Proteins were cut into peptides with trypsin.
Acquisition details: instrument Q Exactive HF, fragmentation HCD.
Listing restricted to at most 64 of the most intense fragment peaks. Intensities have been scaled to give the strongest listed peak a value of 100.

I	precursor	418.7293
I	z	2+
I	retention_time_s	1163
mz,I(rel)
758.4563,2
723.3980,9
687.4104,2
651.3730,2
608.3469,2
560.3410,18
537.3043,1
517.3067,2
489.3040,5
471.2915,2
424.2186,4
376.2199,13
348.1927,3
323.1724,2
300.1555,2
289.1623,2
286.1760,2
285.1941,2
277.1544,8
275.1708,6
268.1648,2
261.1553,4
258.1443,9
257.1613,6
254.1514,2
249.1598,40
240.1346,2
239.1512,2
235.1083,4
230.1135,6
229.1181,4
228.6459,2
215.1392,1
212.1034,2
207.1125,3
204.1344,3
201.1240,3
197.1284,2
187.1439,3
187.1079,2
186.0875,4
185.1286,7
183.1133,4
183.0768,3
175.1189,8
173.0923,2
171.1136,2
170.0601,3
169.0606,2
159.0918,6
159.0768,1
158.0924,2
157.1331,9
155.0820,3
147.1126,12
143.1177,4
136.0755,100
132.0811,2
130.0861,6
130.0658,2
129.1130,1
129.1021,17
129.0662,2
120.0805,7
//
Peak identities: 147.1126 y1 +K, 204.1344 y2 +G, 261.1553 y3 +G, 424.2186 y4 +Y, 537.3043 y5 +L, 229.1181 b2 +LD, 300.1555 b3 +A, 129.1021 y1-H2O, 130.0861 y1-NH3, 187.1079 y2-NH3, 201.1240 a2, 348.1927 ALY internal, 136.0755 imm. Y
Candidate sequences: {"LDALYGGK": 0.99}
Modified residues: none | Formula: C38H61N9O12 | Monoisotopic mass: 835.4440 Da | Share of listed intensity explained: 40% | Cleavages seen: 6 of 7 | Neutral mass: 835.444 Da